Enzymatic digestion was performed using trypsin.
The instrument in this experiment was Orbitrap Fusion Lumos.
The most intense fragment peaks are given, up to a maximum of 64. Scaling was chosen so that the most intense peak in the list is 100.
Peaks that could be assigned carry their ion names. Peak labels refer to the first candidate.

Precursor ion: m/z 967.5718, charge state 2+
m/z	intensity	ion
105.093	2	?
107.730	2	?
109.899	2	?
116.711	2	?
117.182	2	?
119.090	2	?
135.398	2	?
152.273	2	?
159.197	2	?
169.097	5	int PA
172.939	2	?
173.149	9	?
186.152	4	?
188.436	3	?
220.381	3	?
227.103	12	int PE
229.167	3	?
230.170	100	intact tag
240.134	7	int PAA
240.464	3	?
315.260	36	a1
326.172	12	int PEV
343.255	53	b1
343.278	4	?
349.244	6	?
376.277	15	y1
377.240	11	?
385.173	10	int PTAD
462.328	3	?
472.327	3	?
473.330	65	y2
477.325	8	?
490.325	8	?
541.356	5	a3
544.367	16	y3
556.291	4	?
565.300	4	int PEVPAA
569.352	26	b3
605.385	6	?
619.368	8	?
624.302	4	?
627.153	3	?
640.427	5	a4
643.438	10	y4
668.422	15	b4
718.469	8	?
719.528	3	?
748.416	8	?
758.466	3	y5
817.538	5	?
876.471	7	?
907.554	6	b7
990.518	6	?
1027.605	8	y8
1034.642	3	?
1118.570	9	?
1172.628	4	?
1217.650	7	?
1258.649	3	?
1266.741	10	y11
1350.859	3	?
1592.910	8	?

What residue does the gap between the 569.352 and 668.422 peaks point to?
Peak-to-peak difference 99.070; matches valine (V), residue mass 99.068.

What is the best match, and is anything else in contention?
[+229.1629]-IPEVPAAPTADVAPK[+229.1629]
Posterior probability: 99%

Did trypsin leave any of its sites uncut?
No missed cleavages.

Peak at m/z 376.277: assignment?
m/z 376.277 corresponds to y1, i.e. the last residue (K), charge 1+.